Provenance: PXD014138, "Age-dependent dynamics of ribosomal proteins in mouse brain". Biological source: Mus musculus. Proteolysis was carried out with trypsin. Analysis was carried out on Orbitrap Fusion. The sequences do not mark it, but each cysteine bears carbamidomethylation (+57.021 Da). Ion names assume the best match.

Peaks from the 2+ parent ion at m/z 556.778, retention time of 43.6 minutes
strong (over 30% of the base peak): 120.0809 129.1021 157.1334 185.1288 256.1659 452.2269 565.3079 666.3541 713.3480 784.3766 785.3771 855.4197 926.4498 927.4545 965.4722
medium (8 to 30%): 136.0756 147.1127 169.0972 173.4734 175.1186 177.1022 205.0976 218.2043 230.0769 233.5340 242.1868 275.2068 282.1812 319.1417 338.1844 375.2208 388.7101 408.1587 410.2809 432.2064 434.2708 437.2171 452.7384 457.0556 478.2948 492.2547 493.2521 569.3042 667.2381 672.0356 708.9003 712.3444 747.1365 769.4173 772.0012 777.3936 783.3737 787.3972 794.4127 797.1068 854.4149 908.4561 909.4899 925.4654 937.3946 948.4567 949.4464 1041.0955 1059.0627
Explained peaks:
mz,ion
120.0809,Imm-F
136.0756,Imm-Y
175.1186,y1
177.1022,a2
205.0976,b2
319.1417,b3
338.1844,y2
388.7101,y6-H2O 2+
452.2269,y3
565.3079,y4
666.3541,y5
777.3936,y6-NH3
794.4127,y6
908.4561,y7
948.4567,y8-NH3
965.4722,y8
Likeliest peptide: FGNQTLNYR
Probability: 0.99
Modifications: none
Monoisotopic mass: 1111.5411 Da
Share of listed intensity explained: 30%
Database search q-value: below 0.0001
Taxon: Mus musculus
Observed mass: 1111.541 Da